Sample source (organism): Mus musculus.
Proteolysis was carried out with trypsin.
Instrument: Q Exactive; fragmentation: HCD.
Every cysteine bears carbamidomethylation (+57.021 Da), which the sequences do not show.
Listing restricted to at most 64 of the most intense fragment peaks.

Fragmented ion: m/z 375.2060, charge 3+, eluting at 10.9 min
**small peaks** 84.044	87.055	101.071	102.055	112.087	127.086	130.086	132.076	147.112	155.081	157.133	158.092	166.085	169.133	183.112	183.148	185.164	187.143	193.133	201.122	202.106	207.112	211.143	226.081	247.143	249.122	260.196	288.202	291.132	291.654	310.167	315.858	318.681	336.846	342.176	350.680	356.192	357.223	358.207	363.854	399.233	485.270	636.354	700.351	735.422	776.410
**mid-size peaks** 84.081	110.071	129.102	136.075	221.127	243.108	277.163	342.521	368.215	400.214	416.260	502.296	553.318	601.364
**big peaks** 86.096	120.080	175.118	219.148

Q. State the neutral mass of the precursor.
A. The calculation (m/z − 1.00728) × 3 returns 1122.596 Da.

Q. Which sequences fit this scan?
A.
1. NPLVM[Oxidation]HQLR (0.99)

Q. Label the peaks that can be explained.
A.
175.118 y(1)
288.202 y(2)
416.260 y(3)
553.318 y(4)
277.163 y(4)++
700.351 y(5)
350.680 y(5)++
400.214 y(6)++
158.092 y(1)-NH3
399.233 y(3)-NH3
636.354 y(5)-CH4SO
318.681 y(5)-CH4SO++
735.422 y(6)-CH4SO
368.215 y(6)-CH4SO++
87.055 a(1)
84.044 imm. Q-NH3
86.096 imm. L/I
101.071 imm. Q
110.071 imm. H
112.087 imm. R-NH3

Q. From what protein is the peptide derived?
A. Myosin-6 (Myh6, Q02566), residues 688 to 696; number of other genes with the same peptide: 1.

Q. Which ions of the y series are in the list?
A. y1, y2, y3, y4, y5 and y6.

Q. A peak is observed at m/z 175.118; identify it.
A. Peak at m/z 175.118, assigned y(1): the last residue (R), charge 1+.